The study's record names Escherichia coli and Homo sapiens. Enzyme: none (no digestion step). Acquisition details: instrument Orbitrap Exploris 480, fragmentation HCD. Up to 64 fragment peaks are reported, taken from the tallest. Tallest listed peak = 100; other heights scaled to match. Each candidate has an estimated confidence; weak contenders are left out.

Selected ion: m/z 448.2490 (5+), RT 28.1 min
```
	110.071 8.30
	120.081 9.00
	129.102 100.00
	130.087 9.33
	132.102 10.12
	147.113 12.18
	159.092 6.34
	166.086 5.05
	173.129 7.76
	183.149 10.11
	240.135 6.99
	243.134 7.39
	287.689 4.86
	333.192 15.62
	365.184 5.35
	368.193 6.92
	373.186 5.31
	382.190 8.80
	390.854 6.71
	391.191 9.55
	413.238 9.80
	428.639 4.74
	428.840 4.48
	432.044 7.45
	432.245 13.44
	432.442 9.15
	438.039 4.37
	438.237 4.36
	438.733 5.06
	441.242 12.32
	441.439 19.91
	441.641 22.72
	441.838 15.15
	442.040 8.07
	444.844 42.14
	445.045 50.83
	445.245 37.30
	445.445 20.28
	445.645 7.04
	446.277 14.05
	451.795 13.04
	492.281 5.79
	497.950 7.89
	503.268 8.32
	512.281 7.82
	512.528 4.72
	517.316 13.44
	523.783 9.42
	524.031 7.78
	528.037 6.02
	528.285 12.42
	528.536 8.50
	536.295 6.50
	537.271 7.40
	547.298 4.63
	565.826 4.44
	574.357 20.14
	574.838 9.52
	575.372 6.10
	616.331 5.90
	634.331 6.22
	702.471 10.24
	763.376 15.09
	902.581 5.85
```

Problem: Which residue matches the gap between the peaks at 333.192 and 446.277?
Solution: A difference of 113.085 is observed; it matches leucine or isoleucine (L/I), residue mass 113.084.

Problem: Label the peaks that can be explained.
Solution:
y1-H2O: 129.102
y1-NH3: 130.087
y1: 147.113
immonium W: 159.092
b4-H2O++: 243.134
y4++: 287.689
y2: 333.192
b6-NH3++: 365.184
prec-NH3^5: 444.844
prec-NH3^5 13C: 445.045
prec-NH3^5 13C2: 445.245
prec-NH3^5 13C3: 445.445
y3: 446.277
y7++: 451.795
y12+++: 497.950
b4: 503.268
y8++: 517.316
y13+++: 536.295
b9-NH3++: 537.271
y9-NH3++: 565.826
y5: 702.471
y7: 902.581

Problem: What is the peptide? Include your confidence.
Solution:
1. KVM[+15.9949]QKDSEKNMSIKKLWK	fairly high, 95%

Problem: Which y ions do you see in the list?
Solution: y1, y2, y3, y4, y5, y7, y8, y12 and y13.

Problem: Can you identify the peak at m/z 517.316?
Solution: m/z 517.316 corresponds to y8++, i.e. the last 8 residues (MSIKKLWK), charge 2+.